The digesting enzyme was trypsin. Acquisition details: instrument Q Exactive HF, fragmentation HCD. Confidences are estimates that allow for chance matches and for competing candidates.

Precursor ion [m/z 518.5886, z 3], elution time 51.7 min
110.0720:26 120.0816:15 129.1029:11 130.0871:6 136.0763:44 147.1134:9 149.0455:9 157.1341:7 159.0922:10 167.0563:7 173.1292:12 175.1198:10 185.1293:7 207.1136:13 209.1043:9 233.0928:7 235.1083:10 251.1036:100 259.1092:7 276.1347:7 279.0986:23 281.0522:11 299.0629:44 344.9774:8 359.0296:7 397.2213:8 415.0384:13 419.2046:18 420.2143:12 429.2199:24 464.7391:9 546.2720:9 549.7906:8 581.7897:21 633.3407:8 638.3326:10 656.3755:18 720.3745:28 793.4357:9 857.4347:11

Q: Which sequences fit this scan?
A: DYIAYAHSTIM[+15.9949]PR, 99%

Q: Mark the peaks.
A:
m/z 175.1198: y1
m/z 419.2046: y3
m/z 633.3407: y5
m/z 720.3745: y6
m/z 857.4347: y7
m/z 429.2199: y7++
m/z 464.7391: y8++
m/z 546.2720: y9++
m/z 581.7897: y10++
m/z 638.3326: y11++
m/z 279.0986: b2
m/z 656.3755: y6-CH4SO
m/z 793.4357: y7-CH4SO
m/z 397.2213: y7-CH4SO++
m/z 420.2143: y7-H2O++
m/z 549.7906: y10-CH4SO++
m/z 251.1036: a2
m/z 157.1341: int. IA-CO
m/z 185.1293: int. IA
m/z 207.1136: int. AY-CO
m/z 209.1043: int. AH
m/z 235.1083: int. AY
m/z 110.0720: imm. H
m/z 136.0763: imm. Y

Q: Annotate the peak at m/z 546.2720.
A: At m/z 546.2720 the ion is y9++, which denotes the last 9 residues (YAHSTIMPR), charge 2+.

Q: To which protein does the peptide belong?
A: DNA replication licensing factor MCM4 (MCM4, P33991), residues 689 to 701.

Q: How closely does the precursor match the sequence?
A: The expected m/z is 518.5854, making the error +6.1 ppm.

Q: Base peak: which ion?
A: mz=251.1036; ion=a2; description=the first 2 residues (DY), charge 1+, minus CO